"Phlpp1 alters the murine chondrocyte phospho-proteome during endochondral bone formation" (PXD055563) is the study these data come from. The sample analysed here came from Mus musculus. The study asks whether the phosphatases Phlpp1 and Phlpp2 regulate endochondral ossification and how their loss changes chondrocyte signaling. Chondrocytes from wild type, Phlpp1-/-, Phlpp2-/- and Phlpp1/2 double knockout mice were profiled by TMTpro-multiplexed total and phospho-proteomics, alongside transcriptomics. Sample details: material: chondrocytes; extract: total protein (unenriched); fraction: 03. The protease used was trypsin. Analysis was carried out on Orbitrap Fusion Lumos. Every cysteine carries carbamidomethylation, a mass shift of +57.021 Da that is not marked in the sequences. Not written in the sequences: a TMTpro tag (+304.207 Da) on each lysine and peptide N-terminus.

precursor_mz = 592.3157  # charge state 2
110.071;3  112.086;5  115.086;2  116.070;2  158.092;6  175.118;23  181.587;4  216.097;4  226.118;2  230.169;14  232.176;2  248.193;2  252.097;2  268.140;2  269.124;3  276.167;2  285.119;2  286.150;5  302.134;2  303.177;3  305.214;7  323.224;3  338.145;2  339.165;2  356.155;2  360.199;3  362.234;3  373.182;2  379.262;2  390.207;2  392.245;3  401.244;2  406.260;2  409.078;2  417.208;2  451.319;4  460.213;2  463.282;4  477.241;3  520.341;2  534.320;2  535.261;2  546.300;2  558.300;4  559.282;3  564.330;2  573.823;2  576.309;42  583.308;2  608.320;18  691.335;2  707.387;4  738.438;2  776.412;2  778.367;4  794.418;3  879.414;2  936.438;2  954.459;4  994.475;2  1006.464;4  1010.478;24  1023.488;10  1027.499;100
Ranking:
- TSDVSSQR [0.99]
Precursor mass error: +0.3 ppm
Matched intensity: 38%
Bond coverage: 7 of 7
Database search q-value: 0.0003
Protein: High affinity cAMP-specific and IBMX-insensitive 3',5'-cyclic phosphodiesterase 8A (Pde8a, O88502)
Position in protein: 365-372
Species: Mus musculus
Order not fixed by the main ion series: none
Peak annotations:
  112.086 immonium R-NH3
  158.092 y1-NH3
  175.118 y1
  286.150 y2-NH3
  302.134 int(SDV)
  303.177 y2
  305.214 whole tag
  373.182 y3-NH3
  390.207 y3
  406.260 b1
  460.213 y4-NH3
  477.241 y4
  558.300 y5-H2O
  559.282 y5-NH3
  576.309 y5
  583.308 parent-H2O++
  608.320 b3
  691.335 y6
  707.387 b4
  776.412 b5-H2O
  778.367 y7
  794.418 b5